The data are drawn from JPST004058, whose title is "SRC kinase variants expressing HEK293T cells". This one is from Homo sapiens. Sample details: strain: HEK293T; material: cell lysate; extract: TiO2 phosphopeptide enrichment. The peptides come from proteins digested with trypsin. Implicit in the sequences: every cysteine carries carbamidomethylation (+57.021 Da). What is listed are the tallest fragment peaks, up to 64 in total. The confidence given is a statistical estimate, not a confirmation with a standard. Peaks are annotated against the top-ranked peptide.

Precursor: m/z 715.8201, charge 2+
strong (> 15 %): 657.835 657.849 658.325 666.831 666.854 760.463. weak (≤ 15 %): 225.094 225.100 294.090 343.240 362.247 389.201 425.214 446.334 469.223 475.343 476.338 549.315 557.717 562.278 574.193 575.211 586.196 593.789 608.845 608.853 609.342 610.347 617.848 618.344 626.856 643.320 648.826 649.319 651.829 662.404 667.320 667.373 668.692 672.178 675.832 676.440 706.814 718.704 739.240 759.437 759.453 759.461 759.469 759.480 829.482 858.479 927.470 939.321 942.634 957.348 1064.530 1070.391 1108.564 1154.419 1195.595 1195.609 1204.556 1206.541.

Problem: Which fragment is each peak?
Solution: 225.10 -> b2, 574.19 -> b5-H3PO4, 662.40 -> y6, 666.83 -> precursor-H3PO4++, 672.18 -> b5, 706.81 -> precursor-H2O++, 759.46 -> y7, 1070.39 -> b9, 1108.56 -> y10-H3PO4, 1195.60 -> y11-H3PO4, 1206.54 -> y10

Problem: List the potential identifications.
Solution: HSS[Phospho]IS[Phospho]PSTLTLK
Confidence in the match: 0.95
Next best: none

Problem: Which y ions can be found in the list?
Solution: y6, y7 and y10.

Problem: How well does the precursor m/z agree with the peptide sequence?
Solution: Theoretical m/z 715.8200; mass error +0.1 ppm.

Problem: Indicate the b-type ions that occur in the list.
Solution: b2, b5 and b9.

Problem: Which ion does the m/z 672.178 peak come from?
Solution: The signal at m/z 672.178 corresponds to b5, namely the first 5 residues (HSSIS), charge 1+.